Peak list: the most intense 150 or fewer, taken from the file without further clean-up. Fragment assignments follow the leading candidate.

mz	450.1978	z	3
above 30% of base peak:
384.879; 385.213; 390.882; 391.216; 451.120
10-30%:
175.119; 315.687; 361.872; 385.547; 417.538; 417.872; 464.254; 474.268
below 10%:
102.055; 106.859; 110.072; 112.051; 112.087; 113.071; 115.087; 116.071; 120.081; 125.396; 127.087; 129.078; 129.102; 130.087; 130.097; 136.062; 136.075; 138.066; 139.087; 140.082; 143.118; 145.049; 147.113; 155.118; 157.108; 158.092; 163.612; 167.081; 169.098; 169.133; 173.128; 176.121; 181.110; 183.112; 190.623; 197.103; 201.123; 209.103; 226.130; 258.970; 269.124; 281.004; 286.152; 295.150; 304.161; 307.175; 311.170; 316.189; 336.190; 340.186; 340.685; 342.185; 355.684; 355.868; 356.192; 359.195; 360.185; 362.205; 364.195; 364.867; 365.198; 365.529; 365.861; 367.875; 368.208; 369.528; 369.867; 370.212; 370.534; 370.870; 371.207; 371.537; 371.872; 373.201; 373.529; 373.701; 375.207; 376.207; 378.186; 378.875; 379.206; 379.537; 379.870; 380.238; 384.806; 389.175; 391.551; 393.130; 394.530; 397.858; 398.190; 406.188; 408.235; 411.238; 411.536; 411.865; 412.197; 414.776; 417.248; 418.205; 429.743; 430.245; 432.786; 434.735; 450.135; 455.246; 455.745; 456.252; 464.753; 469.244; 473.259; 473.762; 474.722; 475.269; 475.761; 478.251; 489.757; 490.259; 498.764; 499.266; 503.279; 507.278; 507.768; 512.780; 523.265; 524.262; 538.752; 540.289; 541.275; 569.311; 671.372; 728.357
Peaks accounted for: y1 +R = 175.119; y2 +E = 304.161; y3 +L = 417.248; y4 +G = 474.268; y5^2+ +R = 315.687; y6^2+ +D = 373.201; y7^2+ +I = 429.743; y9^3+ +RS[Phospho] = 394.530; y1-H2O = 157.108; y1-NH3 = 158.092; y2-H2O = 286.152; y5-NH3^2+ = 307.175; y6-H2O^2+ = 364.195; y8-H3PO4^2+ = 464.254; b2-H3PO4 = 226.130; b3-H3PO4 = 393.130; b6-H3PO4^2+ = 389.175; b9-H3PO4^2+ = 538.752; precursor-H3PO4^3+ = 417.538; imm. E = 102.055; imm. R-NH3 = 112.087; y1 13C = 176.121; y5^2+ 13C = 316.189; y6^2+ 13C = 373.701; precursor-H3PO4^3+ 13C = 417.872; precursor-H3PO4^3+ 13C2 = 418.205; y7^2+ 13C = 430.245; y8-H3PO4^2+ 13C = 464.753; y4 13C = 475.269
Proposed sequence: S[Phospho]RS[Phospho]IDRGLER
Reliability: 99%
Runners-up: -
PTMs: phosphorylation on S1 and phosphorylation on S3; Formula: C47H87N19O23P2; Precursor mass error: +1.4 ppm; Share of listed intensity explained: 26%; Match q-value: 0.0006; Species: Homo sapiens; Order not shown by the fragments: R2-S3

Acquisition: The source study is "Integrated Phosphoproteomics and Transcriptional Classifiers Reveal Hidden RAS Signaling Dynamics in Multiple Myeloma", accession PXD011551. The sample was taken from Homo sapiens. Sample details: health: multiple myeloma; strain: AMO-1; extract: phosphopeptide enrichment (Fe3+-IMAC). Peptides were generated by digestion with trypsin. Note that the data were acquired on Q Exactive Plus with HCD fragmentation.